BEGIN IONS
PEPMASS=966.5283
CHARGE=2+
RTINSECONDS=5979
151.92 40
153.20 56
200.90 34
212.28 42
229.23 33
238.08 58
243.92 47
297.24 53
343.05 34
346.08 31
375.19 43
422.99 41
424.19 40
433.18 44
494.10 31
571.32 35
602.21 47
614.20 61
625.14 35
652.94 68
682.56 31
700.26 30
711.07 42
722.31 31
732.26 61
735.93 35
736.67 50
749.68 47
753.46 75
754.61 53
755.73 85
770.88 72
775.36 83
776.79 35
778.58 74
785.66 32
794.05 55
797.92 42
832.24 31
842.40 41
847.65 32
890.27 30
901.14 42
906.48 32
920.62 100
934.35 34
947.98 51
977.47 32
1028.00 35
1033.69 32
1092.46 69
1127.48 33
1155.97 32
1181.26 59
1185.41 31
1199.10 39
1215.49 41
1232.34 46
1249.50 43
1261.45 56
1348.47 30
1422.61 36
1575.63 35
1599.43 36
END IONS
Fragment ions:
- y8, 906.48
- y10, 1092.46
- y14, 1575.63
- b3, 243.92
- b6, 614.20
Proposed peptide: TAAIKELLSVM[Oxidation]QADQAVK [strong]
Modifications: oxidation on M11 | Molecular formula: C83H146N22O28S | Precursor error: +1.2 ppm | Share of listed intensity explained: 8% | Backbone bonds with an ion: 5 of 17 | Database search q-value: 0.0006 | Protein: DUF2059 domain-containing protein (H16_A0790, Q0KDI4) | Protein positions: 32-49 | Species: Cupriavidus necator | Neutral mass: 1931.042 Da | Order not fixed by the main ion series: T1-A3, K5-E6, S9-V10, M11-K18

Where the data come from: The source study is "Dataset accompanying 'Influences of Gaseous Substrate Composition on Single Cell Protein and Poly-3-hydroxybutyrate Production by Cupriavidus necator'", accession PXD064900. Origin (species): Cupriavidus necator H16. Conditions of this sample: strain: H16 (ATCC 17699); material: cell pellet; medium: defined minimal medium DSM 55 modified. The proteins underwent trypsin digestion. The instrument used was Orbitrap Fusion Lumos. MS2 resolution: low (0.5 m/z tolerance).